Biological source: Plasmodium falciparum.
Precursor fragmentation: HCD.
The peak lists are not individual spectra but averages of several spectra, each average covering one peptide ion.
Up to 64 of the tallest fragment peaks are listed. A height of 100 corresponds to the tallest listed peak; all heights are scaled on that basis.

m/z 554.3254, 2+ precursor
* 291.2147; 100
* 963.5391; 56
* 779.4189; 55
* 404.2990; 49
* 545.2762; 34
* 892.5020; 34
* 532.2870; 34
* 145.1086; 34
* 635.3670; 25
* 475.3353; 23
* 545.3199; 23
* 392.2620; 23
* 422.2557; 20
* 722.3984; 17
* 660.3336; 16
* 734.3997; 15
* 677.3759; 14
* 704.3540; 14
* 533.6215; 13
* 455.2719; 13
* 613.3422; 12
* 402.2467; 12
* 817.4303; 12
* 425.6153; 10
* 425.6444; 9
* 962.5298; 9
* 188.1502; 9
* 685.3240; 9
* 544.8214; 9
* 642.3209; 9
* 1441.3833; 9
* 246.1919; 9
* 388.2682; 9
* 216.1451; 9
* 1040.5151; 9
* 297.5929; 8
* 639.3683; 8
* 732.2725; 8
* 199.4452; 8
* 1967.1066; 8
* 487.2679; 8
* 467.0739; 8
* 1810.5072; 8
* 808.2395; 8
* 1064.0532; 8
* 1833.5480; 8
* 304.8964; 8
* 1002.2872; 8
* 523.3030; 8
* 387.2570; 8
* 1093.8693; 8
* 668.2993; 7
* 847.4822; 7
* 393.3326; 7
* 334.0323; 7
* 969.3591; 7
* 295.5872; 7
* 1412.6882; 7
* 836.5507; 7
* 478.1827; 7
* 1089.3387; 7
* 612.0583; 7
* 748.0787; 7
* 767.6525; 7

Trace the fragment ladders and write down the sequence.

At charge 2+, a precursor m/z of 554.3254 gives a neutral mass of 1106.636 Da.

y ladder from the C-terminus, baseline water + proton = 19.018:
y1 291.2147: +272.1969 = K(+144.10)
y2 404.2990: +113.0843 = L/I
y3 475.3353: +71.0363 = A
y? 635.3670: +160.0317 = tentatively C + G, order unknown
y? 722.3984: +87.0314 = S
y? 779.4189: +57.0205 = G
y? 892.5020: +113.0831 = L/I
Spacing between the final y ion and MH+: 215.14 = A with the terminal +144.10

b series, N-terminal end first, starting from the mass of a proton (1.007):
b1 216.1451: +215.1378 = A with the terminal +144.10
b? 704.3540: +488.2089 = residues not identified by this step
b? 817.4303: +113.0763 = L/I
Delta (MH+ - H2O - last b): 272.20 = K(+144.10)

That gives (+144.10)-ALGS{160.0317}ALK(+144.10); these steps do not settle the rest. L is written for L/I.

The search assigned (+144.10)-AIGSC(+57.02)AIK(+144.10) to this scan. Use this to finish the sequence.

160.0317 Da is C(+57.02), whose residues add up to 160.031.
Calculated mass 1106.636 Da; observed 1106.636 Da.

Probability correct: 99%
Peak labels:
- whole tag, 145.11
- a1+, 188.15
- b1+, 216.15
- y1+, 291.21
- y2+, 404.30
- b4-H2O+, 455.27
- y3+, 475.34
- prec-H2O++, 545.32
- y4+, 635.37
- b6+, 704.35
- y5+, 722.40
- y6+, 779.42
- b7+, 817.43
- y7+, 892.50